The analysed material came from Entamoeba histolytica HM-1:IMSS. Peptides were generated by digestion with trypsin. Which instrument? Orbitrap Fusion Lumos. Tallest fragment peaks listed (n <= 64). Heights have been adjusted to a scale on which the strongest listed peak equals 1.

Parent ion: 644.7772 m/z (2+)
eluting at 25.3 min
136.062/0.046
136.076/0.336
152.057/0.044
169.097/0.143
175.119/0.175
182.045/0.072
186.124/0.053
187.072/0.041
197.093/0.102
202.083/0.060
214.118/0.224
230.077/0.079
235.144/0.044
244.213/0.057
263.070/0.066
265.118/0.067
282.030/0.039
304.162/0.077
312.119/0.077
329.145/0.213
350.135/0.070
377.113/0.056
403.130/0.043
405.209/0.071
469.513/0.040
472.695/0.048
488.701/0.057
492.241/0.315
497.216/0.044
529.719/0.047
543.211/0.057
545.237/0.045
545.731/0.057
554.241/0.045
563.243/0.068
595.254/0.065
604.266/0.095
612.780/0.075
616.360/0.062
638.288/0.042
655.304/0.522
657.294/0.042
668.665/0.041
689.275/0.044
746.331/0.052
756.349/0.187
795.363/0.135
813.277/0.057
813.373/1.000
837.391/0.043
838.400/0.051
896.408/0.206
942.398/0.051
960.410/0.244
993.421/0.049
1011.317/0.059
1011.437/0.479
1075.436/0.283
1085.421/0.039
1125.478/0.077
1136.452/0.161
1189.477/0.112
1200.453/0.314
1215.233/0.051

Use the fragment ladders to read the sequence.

Taking the precursor at m/z 644.7772 with its charge of 2+, we get a neutral mass of 1287.540 Da.

Here is the y series, read from the C-terminus and starting from water plus a proton (19.018):
y1 175.119: +156.101 = R
y2 304.162: +129.043 = E
y3 405.209: +101.047 = T
y4 492.241: +87.032 = S
y5 655.304: +163.063 = Y
y6 756.349: +101.045 = T
y7 813.373: +57.024 = G
y8 960.410: +147.037 = M(+15.99)
y9 1075.436: +115.026 = D
y10 1189.477: +114.041 = N
Intact peptide (MH+) less the final y ion: 99.07 = V

b ions: N-terminus first, starting mass one proton (1.007):
b2 214.118: +213.111 = a gap consistent with G + R, or N + V
b3 329.145: +115.027 = D

The matched peptide is VNDM[Oxidation]GTYSTER, calculated mass 1287.540 Da.

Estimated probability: 0.99
Annotation: 175.119 is y1, 304.162 is y2, 405.209 is y3, 492.241 is y4, 655.304 is y5, 756.349 is y6, 813.373 is y7, 960.410 is y8, 1075.436 is y9, 1189.477 is y10, 214.118 is b2, 329.145 is b3, 795.363 is y7-H2O, 896.408 is y8-CH4SO, 942.398 is y8-H2O, 1011.437 is y9-CH4SO, 1125.478 is y10-CH4SO, 197.093 is b2-NH3, 312.119 is b3-NH3, 186.124 is a2, 612.780 is precursor-CH4SO 2+, 202.083 is int. ND-CO, 230.077 is int. ND, 263.070 is int. DM[Oxidation], 265.118 is int. TY, 377.113 is int. NDM[Oxidation], 136.076 is imm(Y)